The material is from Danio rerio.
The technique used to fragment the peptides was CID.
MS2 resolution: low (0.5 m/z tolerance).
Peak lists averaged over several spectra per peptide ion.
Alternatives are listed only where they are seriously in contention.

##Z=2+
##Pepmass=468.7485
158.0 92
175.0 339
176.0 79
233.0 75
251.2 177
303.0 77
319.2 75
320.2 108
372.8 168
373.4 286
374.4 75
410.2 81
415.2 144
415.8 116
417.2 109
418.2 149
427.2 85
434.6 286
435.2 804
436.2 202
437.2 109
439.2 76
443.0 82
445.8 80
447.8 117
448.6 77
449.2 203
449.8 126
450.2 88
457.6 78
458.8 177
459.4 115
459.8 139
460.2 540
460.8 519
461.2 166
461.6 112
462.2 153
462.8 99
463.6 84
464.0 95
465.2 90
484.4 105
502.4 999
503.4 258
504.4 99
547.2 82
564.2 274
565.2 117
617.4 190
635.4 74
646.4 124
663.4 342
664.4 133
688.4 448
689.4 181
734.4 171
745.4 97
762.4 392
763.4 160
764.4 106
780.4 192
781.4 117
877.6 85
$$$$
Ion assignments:
y1 +R: 175.0
y3 +VV: 373.4
y4 +E: 502.4
y5 +D: 617.4
y6 +Y: 780.4
b2 +RY: 320.2
b3 +D: 435.2
b4 +E: 564.2
b5 +V: 663.4
b6 +V: 762.4
b2-NH3: 303.0
b3-H2O: 417.2
b3-NH3: 418.2
b4-NH3: 547.2
b6-NH3: 745.4
a5: 635.4
p-H2O²⁺: 460.2
y3 M+1: 374.4
b3 M+1: 436.2
y4 M+1: 503.4
b4 M+1: 565.2
b5 M+1: 664.4
b6 M+1: 763.4
y6 M+1: 781.4
Best match: RYDEVVR (0.99)
Calculated mass: 935.4825 Da
Matched intensity: 53%
Bond coverage: 6 of 6
Stretches of unproven order: none